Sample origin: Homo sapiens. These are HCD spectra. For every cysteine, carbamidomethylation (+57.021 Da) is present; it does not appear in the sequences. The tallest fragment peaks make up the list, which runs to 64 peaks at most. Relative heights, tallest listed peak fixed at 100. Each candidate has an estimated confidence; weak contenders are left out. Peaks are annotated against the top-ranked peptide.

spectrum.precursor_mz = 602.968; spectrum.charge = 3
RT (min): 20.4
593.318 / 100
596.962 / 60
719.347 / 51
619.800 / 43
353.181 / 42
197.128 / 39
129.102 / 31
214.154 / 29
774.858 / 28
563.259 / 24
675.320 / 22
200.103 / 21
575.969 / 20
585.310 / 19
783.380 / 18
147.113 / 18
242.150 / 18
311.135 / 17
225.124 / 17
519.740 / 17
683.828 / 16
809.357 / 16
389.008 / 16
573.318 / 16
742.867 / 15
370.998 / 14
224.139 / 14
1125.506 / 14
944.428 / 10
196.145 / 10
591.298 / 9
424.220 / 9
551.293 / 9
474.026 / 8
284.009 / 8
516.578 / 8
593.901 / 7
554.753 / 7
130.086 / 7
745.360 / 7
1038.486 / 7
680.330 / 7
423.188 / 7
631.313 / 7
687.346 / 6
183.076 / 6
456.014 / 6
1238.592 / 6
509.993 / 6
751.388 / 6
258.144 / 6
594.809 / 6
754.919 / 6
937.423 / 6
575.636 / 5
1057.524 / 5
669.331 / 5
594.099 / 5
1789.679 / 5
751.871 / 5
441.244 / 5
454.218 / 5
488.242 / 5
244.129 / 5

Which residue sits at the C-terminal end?
Residue: lysine (K).

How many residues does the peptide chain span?
Peptide length = 15 residues.

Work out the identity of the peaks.
147.11 → y1
423.19 → y3
680.33 → y5
809.36 → y6
937.42 → y7
1038.49 → y8
519.74 → y8^2+
1125.51 → y9
563.26 → y9^2+
1238.59 → y10
619.80 → y10^2+
683.83 → y11^2+
719.35 → y12^2+
783.38 → y13^2+
242.15 → b2
441.24 → b4
129.10 → y1-H2O
130.09 → y1-NH3
258.14 → y2-H2O
554.75 → y9-NH3^2+
675.32 → y11-NH3^2+
687.35 → y12-CH4SO^2+
774.86 → y13-NH3^2+
224.14 → b2-H2O
225.12 → b2-NH3
353.18 → b3-NH3
424.22 → b4-NH3
551.29 → b5-H2O
214.15 → a2
596.96 → precursor-H2O^3+
200.10 → internal-QA

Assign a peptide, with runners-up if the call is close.
1. QLQAQLSTQEKEM(+15.99)EK (confidence 0.99)